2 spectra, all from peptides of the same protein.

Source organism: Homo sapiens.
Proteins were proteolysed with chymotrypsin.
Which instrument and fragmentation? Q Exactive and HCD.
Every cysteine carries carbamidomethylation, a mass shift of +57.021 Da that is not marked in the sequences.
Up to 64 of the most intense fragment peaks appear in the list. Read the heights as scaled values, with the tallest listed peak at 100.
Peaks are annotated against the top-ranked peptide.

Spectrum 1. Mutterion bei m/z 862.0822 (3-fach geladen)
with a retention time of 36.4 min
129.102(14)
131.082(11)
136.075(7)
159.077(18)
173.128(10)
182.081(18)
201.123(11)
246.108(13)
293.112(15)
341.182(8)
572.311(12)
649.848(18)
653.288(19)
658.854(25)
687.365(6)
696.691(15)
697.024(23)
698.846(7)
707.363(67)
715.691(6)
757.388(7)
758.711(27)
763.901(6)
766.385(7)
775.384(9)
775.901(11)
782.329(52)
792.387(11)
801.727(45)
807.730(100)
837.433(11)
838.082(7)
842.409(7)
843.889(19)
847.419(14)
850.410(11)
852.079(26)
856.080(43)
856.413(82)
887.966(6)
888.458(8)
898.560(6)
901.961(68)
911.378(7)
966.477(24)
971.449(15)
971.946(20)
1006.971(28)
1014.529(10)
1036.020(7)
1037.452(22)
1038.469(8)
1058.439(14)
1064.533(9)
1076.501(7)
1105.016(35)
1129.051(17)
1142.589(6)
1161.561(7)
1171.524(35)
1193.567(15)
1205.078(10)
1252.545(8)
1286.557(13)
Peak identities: 182.081 y1 | 653.288 y5 | 782.329 y6 | 911.378 y7 | 1058.439 y8 | 1171.524 y9 | 1286.557 y10 | 971.449 y17 2+ | 1006.971 y18 2+ | 159.077 b2 | 246.108 b3 | 572.311 b6 | 757.388 b9 | 1014.529 b12 | 1142.589 b13 | 649.848 b14 2+ | 707.363 b15 2+ | 763.901 b16 2+ | 837.433 b17 2+ | 901.961 b18 2+ | 966.477 b19 2+ | 293.112 y2-H2O | 1076.501 y19-NH3 2+ | 1105.016 y20-NH3 2+ | 1161.561 y21-NH3 2+ | 1205.078 y22-NH3 2+ | 341.182 b4-H2O | 698.846 b15-NH3 2+ | 1036.020 b20-NH3 2+ | 1064.533 b21-NH3 2+ | 1129.051 b22-NH3 2+ | 1193.567 b23-NH3 2+ | 131.082 a2 | 856.080 parent-H2O 3+ | 856.413 parent-NH3 3+ | 173.128 internal-SL-CO | 201.123 internal-SL | 136.075 Y immonium | 971.946 y17 2+ M+1
Putative peptide: SASLGRAGGVSAQRDLFEERGEEY [99%]

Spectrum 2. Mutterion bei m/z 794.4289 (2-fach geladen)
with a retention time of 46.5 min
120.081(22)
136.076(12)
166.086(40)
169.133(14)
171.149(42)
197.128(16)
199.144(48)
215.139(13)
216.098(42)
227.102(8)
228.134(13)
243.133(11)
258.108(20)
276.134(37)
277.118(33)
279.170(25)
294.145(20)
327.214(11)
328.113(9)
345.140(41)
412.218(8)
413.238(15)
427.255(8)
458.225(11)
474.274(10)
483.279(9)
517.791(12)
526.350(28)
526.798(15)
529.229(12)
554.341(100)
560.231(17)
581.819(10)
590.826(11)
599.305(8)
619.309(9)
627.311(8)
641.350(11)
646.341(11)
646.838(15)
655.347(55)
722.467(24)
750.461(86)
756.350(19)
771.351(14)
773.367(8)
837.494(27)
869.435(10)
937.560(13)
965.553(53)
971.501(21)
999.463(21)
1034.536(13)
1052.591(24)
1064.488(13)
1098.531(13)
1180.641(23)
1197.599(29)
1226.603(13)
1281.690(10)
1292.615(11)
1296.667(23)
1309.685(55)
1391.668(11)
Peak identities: 166.086 y1 | 279.170 y2 | 327.214 b3 | 554.341 b6 | 750.461 b8 | 837.494 b9 | 965.553 b10 | 483.279 b10 2+ | 1052.591 b11 | 526.798 b11 2+ | 1180.641 b12 | 590.826 b12 2+ | 1309.685 b13 | 655.347 b13 2+ | 474.274 b10-H2O 2+ | 517.791 b11-H2O 2+ | 581.819 b12-H2O 2+ | 646.341 b13-H2O 2+ | 646.838 b13-NH3 2+ | 722.467 a8 | 937.560 a10 | 1281.690 a13 | 169.133 internal-PV-CO | 197.128 internal-PV | 215.139 internal-EI-CO | 216.098 internal-SQ | 228.134 internal-GGL | 243.133 internal-EI | 258.108 internal-QE | 345.140 internal-SQE | 412.218 internal-PVSQ | 458.225 internal-SQEI | 627.311 internal-PVSQSQ | 120.081 F immonium
Putative peptide: GLRGGLPVSQSQEIF [99%]

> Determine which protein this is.
Protein PRRC2B (PRRC2B, Q5JSZ5).